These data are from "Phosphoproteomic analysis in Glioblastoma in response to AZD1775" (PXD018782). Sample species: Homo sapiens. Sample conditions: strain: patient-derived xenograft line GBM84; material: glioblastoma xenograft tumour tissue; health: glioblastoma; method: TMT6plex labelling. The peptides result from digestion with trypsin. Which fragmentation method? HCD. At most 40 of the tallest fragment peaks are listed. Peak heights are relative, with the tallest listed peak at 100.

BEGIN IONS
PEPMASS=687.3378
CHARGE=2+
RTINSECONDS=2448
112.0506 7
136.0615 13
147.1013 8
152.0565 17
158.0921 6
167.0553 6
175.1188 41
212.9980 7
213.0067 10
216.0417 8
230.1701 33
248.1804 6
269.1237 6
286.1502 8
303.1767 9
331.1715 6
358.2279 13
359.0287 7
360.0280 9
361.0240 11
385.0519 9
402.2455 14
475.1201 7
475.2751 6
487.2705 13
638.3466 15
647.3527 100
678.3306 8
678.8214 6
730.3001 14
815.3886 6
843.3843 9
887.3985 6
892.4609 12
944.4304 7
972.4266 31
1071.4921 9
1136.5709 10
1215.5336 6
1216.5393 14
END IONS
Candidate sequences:
  [TMT6plex]-QEY[Phospho]LEVQR	99%
Modified residues: a TMT 6/10/11-plex tag on the N-terminus and phosphorylation on Y3 | Monoisotopic mass: 1372.6591 Da | Backbone bonds with an ion: 7 of 7 | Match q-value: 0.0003 | Precursor neutral mass: 1372.661 Da
Annotated peaks: 175.1188 y1; 303.1767 y2; 402.2455 y3; 887.3985 y6; 358.2279 b1; 487.2705 b2; 730.3001 b3; 843.3843 b4; 972.4266 b5; 1071.4921 b6; 158.0921 y1-17; 286.1502 y2-17; 815.3886 a4; 944.4304 a5; 638.3466 prec-98^2+; 678.3306 prec-18^2+; 678.8214 prec-17^2+; 216.0417 imm. Y(ph); 230.1701 intact tag